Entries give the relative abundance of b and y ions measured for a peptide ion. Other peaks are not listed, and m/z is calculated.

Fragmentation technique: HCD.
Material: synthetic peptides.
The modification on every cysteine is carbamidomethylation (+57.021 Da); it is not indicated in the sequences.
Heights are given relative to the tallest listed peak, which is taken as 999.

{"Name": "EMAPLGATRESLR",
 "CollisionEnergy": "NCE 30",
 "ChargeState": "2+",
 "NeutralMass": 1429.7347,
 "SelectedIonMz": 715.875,
 "peaks": [[175.119,760,"y_1"],[261.090,330,"b_2"],[375.235,286,"y_3"],[550.315,485,"y_10++"],[585.833,340,"y_11++"],[651.353,999,"y_12++"],[1056.514,225,"b_10"],[1256.630,153,"b_12"]]}

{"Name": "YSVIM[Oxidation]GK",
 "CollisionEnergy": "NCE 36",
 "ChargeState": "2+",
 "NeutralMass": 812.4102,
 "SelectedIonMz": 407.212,
 "peaks": [[147.113,188,"y_1"],[204.134,600,"y_2"],[251.103,167,"b_2"],[351.170,999,"y_3"],[464.254,527,"y_4"],[563.322,110,"y_5"],[650.354,205,"y_6"]]}

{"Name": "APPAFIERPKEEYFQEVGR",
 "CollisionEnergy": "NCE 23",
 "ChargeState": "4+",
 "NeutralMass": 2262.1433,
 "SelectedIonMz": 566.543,
 "peaks": [[169.097,119,"b_2"],[232.140,9,"y_2"],[266.150,4,"b_3"],[294.659,5,"y_5++"],[331.209,16,"y_3"],[337.187,3,"b_4"],[368.193,7,"y_6++"],[460.251,33,"y_4"],[510.265,4,"b_13+++"],[556.278,3,"y_13+++"],[559.287,8,"b_14+++"],[588.310,28,"y_5"],[593.972,2,"y_14+++"],[601.974,6,"b_15+++"],[642.995,6,"y_15+++"],[644.988,4,"b_16+++"],[666.674,18,"y_16+++"],[678.011,3,"b_17+++"],[683.362,4,"b_12++"],[691.341,3,"y_11++"],[699.025,999,"y_17+++"],[731.376,42,"y_18+++"],[735.378,13,"y_6"],[764.893,5,"b_13++"],[769.392,5,"y_12++"],[833.913,5,"y_13++"],[838.428,4,"b_14++"],[890.455,6,"y_14++"],[963.989,16,"y_15++"],[999.508,9,"y_16++"]]}

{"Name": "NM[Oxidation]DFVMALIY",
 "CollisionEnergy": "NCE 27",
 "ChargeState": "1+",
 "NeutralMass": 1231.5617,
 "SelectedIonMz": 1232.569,
 "peaks": [[262.086,228,"b_2"],[377.113,338,"b_3"],[524.181,727,"b_4"],[623.249,694,"b_5"],[754.290,295,"b_6"],[825.327,756,"b_7"],[938.411,999,"b_8"],[1051.495,226,"b_9"]]}

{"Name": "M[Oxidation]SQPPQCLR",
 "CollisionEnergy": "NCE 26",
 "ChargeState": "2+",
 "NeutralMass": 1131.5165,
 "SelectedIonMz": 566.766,
 "peaks": [[175.119,24,"y_1"],[235.075,109,"b_2"],[288.203,16,"y_2"],[337.176,25,"y_5++"],[363.133,330,"b_3"],[385.703,152,"y_6++"],[448.234,32,"y_3"],[449.732,17,"y_7++"],[460.186,6,"b_4"],[576.292,10,"y_4"],[673.345,107,"y_5"],[770.398,999,"y_6"],[898.456,59,"y_7"],[958.412,4,"b_8"],[985.488,28,"y_8"]]}

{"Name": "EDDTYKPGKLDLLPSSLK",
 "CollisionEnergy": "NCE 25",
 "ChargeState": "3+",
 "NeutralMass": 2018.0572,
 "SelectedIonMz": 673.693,
 "peaks": [[147.113,486,"y_1"],[245.077,895,"b_2"],[360.104,536,"b_3"],[461.151,371,"b_4"],[531.314,999,"y_5"],[574.285,417,"b_10++"],[631.799,349,"b_11++"],[634.385,578,"y_12++"],[644.398,413,"y_6"],[698.432,309,"y_13++"],[744.883,152,"b_13++"],[757.482,261,"y_7"],[779.964,285,"y_14++"],[830.488,329,"y_15++"],[872.509,539,"y_8"],[888.001,653,"y_16++"]]}

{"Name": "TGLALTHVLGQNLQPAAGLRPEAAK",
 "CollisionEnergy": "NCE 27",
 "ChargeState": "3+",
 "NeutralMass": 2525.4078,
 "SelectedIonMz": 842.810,
 "peaks": [[147.113,130,"y_1"],[159.076,44,"b_2"],[258.145,32,"y_5++"],[272.160,101,"b_3"],[343.198,95,"b_4"],[456.282,60,"b_5"],[515.282,43,"y_5"],[540.812,563,"y_11++"],[546.314,86,"b_11++"],[603.336,370,"b_12++"],[604.841,90,"y_12++"],[659.878,242,"b_13++"],[694.388,41,"b_7"],[723.907,96,"b_14++"],[793.457,211,"b_8"],[810.944,153,"y_16++"],[841.489,150,"y_8"],[867.487,212,"y_17++"],[906.541,217,"b_9"],[912.526,70,"y_9"],[917.021,80,"y_18++"],[983.563,75,"y_10"],[985.550,177,"y_19++"],[1036.074,162,"y_20++"],[1080.616,999,"y_11"],[1091.621,100,"b_11"],[1092.616,124,"y_21++"],[1205.664,120,"b_12"],[1208.675,101,"y_12"],[1318.748,121,"b_13"],[1446.806,124,"b_14"]]}

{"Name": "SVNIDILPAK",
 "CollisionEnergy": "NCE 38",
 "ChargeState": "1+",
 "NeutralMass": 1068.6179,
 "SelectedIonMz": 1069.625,
 "peaks": [[147.113,264,"y_1"],[187.108,465,"b_2"],[218.150,311,"y_2"],[301.151,999,"b_3"],[315.203,959,"y_3"],[414.235,261,"b_4"],[428.287,183,"y_4"],[529.262,495,"b_5"],[642.346,89,"b_6"]]}